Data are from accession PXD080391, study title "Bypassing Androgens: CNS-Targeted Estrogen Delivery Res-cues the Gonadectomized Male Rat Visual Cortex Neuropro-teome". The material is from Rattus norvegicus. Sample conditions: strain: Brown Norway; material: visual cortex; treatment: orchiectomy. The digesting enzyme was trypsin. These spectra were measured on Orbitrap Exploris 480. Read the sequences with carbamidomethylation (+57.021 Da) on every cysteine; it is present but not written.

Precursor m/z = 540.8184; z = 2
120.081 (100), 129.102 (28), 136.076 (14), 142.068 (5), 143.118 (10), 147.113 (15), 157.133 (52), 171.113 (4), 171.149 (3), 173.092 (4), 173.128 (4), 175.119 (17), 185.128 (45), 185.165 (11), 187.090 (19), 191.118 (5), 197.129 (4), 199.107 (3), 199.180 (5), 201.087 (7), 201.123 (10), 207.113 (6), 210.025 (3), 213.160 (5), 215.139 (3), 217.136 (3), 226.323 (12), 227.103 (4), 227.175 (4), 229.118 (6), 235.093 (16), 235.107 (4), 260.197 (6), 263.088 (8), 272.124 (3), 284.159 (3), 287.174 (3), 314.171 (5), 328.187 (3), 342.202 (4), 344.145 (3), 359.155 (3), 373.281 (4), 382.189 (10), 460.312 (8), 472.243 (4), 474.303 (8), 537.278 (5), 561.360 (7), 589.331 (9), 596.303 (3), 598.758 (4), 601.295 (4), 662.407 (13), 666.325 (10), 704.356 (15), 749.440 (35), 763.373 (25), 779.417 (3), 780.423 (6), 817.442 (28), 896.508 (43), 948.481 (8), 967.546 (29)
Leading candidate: IAFSTTSLLK [0.99]
Modified residues: none
Molecular formula: C50H85N11O15
Theoretical neutral mass: 1079.6227 Da
Backbone bonds with an ion: 9 of 9
Measured neutral mass: 1079.622 Da
Order not fixed by the main ion series: none
Annotated peaks: 147.11: y1; 260.20: y2; 373.28: y3; 460.31: y4; 561.36: y5; 662.41: y6; 749.44: y7; 896.51: y8; 967.55: y9; 185.13: b2; 129.10: y1-H2O; 157.13: a2; 173.13: int SL-CO; 199.18: int LL-CO; 201.12: int SL; 207.11: int FS-CO; 227.18: int LL; 235.11: int FS; 120.08: immonium F
Probable co-eluting peptide: MMLDDIVSR (2+), giving 175.12: y1; 263.09: b2; 474.30: y4; 589.33: y5; 704.36: y6; 817.44: y7; 948.48: y8